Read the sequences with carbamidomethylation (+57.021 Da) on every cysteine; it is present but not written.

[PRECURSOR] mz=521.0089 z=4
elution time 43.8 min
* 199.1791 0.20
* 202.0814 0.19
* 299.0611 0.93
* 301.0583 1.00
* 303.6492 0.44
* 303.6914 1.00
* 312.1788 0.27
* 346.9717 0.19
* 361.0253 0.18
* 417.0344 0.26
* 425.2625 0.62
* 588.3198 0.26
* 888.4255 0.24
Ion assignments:
- y2 +HR, 312.1788
- y3 +L, 425.2625
- y4 +Y, 588.3198
- y7 +GNE, 888.4255
- b2 +SN, 202.0814
Call: SNNTIAHEVVQGNEYLHR [good]
Calculated mass: 2080.0086 Da | Backbone bonds with an ion: 5 of 17 | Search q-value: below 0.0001 | Organism: Streptococcus mutans | Precursor neutral mass: 2080.006 Da | Residues the ladder does not order: S1-N2, N3-Q11, G12-E14, H17-R18

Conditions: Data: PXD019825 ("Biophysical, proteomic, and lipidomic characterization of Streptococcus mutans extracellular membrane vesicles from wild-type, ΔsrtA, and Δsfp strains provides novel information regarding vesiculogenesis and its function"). organism=Streptococcus mutans serotype C. Recorded for this sample: material: cytoplasmic membrane; medium: Terleckyj defined medium; genotype: wild type. The proteins underwent trypsin digestion. For these measurements the instrument was Q Exactive HF.